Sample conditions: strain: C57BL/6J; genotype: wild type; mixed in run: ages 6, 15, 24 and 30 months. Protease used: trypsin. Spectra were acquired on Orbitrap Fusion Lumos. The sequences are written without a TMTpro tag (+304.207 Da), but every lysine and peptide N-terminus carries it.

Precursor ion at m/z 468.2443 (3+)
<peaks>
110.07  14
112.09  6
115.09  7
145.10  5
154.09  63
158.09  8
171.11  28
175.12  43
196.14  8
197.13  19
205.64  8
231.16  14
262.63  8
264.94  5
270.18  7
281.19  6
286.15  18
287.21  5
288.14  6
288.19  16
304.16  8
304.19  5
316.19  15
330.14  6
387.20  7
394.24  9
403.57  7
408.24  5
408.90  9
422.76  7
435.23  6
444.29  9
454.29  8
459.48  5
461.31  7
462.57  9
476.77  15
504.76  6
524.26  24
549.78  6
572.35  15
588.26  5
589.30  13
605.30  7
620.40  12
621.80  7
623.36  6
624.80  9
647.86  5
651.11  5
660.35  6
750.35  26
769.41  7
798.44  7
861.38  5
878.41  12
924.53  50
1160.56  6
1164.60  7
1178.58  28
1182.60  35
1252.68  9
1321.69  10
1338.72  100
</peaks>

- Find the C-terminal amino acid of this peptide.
  Arginine, written R.

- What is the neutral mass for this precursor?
  Neutral mass = 3 × (m/z − 1.00728) = 1401.711 Da.

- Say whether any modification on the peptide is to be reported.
  Yes, modified as follows: oxidation on M6.

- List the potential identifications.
  - RQPEHM(ox)ER | 99%

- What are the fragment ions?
  110.07 imm. H, 112.09 imm. R-NH3, 158.09 y1-NH3, 175.12 y1, 231.16 b1++, 286.15 y2-H2O, 304.16 y2, 387.20 y3-CH4SO, 408.24 b4++, 461.31 b1, 462.57 precursor-NH3+++, 476.77 b5++, 524.26 y4-CH4SO, 572.35 b2-NH3, 588.26 y4, 750.35 y6-CH4SO, 798.44 b4-NH3, 878.41 y7-CH4SO, 1164.60 b7-CH4SO

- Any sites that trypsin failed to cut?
  1, after R1.

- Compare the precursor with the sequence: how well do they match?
  Computed m/z 468.2442, giving +0.2 ppm error.

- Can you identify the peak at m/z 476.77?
  That's b5++ at m/z 476.77, in other words the first 5 residues (RQPEH), charge 2+.

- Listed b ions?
  b1, b4 and b5.